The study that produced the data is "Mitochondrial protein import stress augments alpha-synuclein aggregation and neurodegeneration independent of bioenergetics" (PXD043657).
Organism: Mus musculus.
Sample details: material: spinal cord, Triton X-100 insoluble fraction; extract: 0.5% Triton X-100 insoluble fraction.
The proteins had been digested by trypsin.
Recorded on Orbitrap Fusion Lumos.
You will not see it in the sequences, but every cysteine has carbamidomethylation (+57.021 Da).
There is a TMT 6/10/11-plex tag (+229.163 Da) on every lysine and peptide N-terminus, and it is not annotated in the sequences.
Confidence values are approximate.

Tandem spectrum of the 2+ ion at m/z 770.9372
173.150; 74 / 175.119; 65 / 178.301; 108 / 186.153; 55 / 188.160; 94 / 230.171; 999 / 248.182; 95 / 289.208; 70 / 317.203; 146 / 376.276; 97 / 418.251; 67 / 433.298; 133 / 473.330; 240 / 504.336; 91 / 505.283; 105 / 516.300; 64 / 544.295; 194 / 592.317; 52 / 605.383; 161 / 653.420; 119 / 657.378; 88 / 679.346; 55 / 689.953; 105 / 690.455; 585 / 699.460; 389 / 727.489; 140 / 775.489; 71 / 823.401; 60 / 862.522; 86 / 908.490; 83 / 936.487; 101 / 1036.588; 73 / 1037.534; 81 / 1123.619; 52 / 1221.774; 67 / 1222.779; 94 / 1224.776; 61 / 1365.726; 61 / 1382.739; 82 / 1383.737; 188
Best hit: STSSSSGLTAGK 0.99
Mods: only the fixed ones
Theoretical neutral mass: 1539.8510 Da
Backbone bonds with an ion: 11 of 11
Organism: Mus musculus
Specificity: one end was not made by the enzyme
Annotated peaks:
173.150; 74 (unassigned) / 175.119; 65 (unassigned) / 178.301; 108 (unassigned) / 186.153; 55 (unassigned) / 188.160; 94 (unassigned) / 230.171; 999 (tag ion) / 248.182; 95 (unassigned) / 289.208; 70 (a1) / 317.203; 146 (b1) / 376.276; 97 (y1) / 418.251; 67 (b2) / 433.298; 133 (y2) / 473.330; 240 (unassigned) / 504.336; 91 (y3) / 505.283; 105 (b3) / 516.300; 64 (unassigned) / 544.295; 194 (unassigned) / 592.317; 52 (b4) / 605.383; 161 (y4) / 653.420; 119 (unassigned) / 657.378; 88 (unassigned) / 679.346; 55 (b5) / 689.953; 105 (unassigned) / 690.455; 585 (unassigned) / 699.460; 389 (unassigned) / 727.489; 140 (unassigned) / 775.489; 71 (y6) / 823.401; 60 (b7) / 862.522; 86 (y7) / 908.490; 83 (a8) / 936.487; 101 (b8) / 1036.588; 73 (y9) / 1037.534; 81 (b9) / 1123.619; 52 (y10) / 1221.774; 67 (unassigned) / 1222.779; 94 (unassigned) / 1224.776; 61 (unassigned) / 1365.726; 61 (unassigned) / 1382.739; 82 (unassigned) / 1383.737; 188 (unassigned)